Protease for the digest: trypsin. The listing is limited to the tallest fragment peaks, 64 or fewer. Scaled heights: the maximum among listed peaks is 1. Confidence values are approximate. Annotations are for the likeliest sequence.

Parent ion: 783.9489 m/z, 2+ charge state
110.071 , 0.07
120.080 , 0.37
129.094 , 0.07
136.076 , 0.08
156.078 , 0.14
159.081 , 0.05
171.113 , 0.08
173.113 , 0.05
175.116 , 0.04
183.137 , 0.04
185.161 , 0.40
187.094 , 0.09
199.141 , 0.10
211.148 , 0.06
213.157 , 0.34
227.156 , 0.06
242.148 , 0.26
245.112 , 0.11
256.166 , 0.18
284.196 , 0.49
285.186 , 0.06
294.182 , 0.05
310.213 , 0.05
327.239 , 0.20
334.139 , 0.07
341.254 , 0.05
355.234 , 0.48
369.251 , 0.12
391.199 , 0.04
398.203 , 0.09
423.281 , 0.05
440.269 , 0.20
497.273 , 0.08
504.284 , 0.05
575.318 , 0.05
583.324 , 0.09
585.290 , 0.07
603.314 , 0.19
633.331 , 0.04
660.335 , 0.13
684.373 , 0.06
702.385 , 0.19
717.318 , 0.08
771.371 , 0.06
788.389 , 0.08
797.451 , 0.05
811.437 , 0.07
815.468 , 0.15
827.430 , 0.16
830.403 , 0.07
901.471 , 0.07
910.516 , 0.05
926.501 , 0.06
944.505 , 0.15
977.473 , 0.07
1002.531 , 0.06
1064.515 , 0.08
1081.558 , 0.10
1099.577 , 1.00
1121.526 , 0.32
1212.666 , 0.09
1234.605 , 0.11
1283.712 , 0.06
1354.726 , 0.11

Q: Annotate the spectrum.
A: 156.078 y1, 398.203 y3, 497.273 y4, 660.335 y5, 788.389 y6, 901.471 y7, 1002.531 y8, 1099.577 y9, 1212.666 y10, 1283.712 y11, 1354.726 y12, 213.157 b2, 284.196 b3, 355.234 b4, 771.371 y6-NH3, 1081.558 y9-H2O, 327.239 a4, 171.113 internal VA, 242.148 internal IQ, 256.166 internal AAL, 391.199 internal QYV, 504.284 internal IQYV, 603.314 internal PTIQY, 702.385 internal PTIQYV, 110.071 immonium H, 136.076 immonium Y

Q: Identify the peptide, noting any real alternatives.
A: IVAALPTIQYVLEH
Certainty: 99%